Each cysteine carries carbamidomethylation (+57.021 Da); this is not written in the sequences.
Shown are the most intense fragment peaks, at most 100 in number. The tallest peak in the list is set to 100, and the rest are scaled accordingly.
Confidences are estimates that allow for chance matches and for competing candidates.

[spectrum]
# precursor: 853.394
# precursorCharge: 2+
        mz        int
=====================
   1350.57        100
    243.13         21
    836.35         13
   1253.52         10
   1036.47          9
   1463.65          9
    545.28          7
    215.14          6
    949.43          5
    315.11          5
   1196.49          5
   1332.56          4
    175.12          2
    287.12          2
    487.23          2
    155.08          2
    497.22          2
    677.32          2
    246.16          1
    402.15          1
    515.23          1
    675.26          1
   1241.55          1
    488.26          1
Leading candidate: IEIPGCSLCMGNQAR
Assignment confidence: 99%
Modified residues: only the fixed ones
Elemental formula: C68H116N22O23S3
Monoisotopic mass: 1704.7746 Da
Order not shown by the fragments: I1-E2, C9-M10, N12-Q13
Fragment ions:
175.12: y1
246.16: y2
488.26: y4
545.28: y5
836.35: y7
949.43: y8
1036.47: y9
1196.49: y10
1253.52: y11
1350.57: y12
1463.65: y13
243.13: b2
215.14: a2
155.08: internal-PG
315.11: internal-PGC
402.15: internal-PGCS
515.23: internal-PGCSL
675.26: internal-PGCSLC

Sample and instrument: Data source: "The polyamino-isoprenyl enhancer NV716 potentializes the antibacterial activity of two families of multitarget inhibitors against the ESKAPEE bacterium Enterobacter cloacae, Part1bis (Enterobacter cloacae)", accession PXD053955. The biological source of the sample is Enterobacter cloacae. Sample details: strain: ATCC 23355; material: cell lysate; extract: streptavidin enrichment of click-labelled proteins. Digestion: trypsin. Measured on Q Exactive Plus. Peaks come from MaxQuant's processed lists, in which most multiply charged fragments are given as 1+.